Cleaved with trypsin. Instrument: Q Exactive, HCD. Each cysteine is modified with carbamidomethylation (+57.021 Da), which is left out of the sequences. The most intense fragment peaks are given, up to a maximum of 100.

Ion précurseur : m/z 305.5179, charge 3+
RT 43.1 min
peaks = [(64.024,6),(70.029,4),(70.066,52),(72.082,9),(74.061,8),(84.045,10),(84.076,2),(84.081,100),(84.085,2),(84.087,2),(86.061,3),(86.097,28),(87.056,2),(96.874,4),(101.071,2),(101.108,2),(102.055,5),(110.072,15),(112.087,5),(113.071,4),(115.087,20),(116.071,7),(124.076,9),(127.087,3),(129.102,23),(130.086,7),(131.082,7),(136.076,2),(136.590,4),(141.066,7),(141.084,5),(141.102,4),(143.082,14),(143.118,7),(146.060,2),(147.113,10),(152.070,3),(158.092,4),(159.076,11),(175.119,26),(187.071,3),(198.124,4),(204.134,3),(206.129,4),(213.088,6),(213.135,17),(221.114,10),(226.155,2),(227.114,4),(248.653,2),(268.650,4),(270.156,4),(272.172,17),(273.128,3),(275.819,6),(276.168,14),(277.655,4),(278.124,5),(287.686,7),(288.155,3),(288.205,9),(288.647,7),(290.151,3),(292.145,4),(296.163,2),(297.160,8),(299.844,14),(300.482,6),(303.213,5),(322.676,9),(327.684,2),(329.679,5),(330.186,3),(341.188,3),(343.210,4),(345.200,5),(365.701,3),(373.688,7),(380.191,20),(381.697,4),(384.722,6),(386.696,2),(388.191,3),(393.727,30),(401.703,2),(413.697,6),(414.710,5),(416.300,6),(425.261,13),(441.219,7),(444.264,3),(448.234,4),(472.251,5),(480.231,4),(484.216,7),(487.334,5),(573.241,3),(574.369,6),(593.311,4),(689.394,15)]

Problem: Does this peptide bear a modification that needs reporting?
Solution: Yes, namely deamidation on N3.

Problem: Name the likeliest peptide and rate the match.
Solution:
#1 KPN[Deamidated]SALRK (99%)

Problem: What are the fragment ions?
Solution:
m/z 70.066: imm. P
m/z 74.061: y1²⁺
m/z 84.081: imm. K-NH3
m/z 86.097: imm. L/I
m/z 101.108: a1
m/z 112.087: imm. R-NH3
m/z 129.102: y1-H2O
m/z 130.086: y1-NH3
m/z 147.113: y1
m/z 226.155: b2
m/z 287.686: y5²⁺
m/z 299.844: prec-NH3³⁺
m/z 303.213: y2
m/z 341.188: b3
m/z 345.200: y6²⁺
m/z 384.722: b7²⁺
m/z 393.727: y7²⁺
m/z 416.300: y3
m/z 487.334: y4
m/z 574.369: y5
m/z 689.394: y6

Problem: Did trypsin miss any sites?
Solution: The number of missed sites is 1: after R7.